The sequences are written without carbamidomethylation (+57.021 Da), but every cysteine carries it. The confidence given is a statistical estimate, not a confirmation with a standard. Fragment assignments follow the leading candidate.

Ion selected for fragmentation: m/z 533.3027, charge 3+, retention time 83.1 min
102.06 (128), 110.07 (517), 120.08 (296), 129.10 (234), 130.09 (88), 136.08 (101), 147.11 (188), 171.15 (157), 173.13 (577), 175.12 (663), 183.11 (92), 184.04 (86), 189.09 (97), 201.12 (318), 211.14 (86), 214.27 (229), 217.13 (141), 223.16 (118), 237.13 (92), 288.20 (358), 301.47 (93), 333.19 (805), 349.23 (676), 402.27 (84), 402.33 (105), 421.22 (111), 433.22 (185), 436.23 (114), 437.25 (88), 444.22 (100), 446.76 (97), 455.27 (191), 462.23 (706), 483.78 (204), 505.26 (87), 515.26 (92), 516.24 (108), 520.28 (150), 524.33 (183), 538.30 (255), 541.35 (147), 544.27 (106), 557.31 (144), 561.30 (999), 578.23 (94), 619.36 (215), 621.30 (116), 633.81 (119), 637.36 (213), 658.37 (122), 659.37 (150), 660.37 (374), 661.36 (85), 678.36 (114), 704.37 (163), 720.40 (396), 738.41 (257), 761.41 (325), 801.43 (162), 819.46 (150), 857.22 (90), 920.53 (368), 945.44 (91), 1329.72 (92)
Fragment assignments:
y1 175.12
y3 333.19
y4 462.23
y5 561.30
y6 660.37
y7 761.41
b2 201.12
b4 437.25
b5 538.30
b6 637.36
b7 738.41
y4-18 444.22
y5-17 544.27
b2-18 183.11
b5-18 520.28
b6-18 619.36
b7-18 720.40
b8-18 819.46
b9-18 920.53
a2 173.13
int VH 237.13
imm. E 102.06
imm. H 110.07
What it could be:
- SLVHTVTVTVVEGTR (99%)
Calculated mass: 1596.8835 Da
Bonds covered: 11 of 14
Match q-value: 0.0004
Observed mass: 1596.886 Da
Residues whose order the peaks leave open: S1-L2, V3-H4, G13-T14

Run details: Derived from Sus scrofa domesticus. Enzymatic digestion was performed using trypsin. The instrument was Q Exactive HF, and the fragmentation method was HCD.